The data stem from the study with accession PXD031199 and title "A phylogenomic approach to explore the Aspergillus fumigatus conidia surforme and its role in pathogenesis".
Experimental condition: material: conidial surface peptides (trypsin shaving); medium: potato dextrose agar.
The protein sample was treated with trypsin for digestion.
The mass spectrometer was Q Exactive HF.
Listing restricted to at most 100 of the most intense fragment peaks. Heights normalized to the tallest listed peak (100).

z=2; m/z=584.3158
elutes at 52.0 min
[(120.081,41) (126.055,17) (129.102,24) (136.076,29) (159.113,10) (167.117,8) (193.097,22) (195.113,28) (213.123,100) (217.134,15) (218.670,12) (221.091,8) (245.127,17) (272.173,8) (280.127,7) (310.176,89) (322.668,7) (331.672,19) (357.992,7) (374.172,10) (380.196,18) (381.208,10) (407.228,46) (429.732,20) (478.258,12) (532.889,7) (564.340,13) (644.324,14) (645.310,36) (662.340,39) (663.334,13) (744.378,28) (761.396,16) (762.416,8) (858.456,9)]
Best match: unknown
Measured neutral mass: 1166.617 Da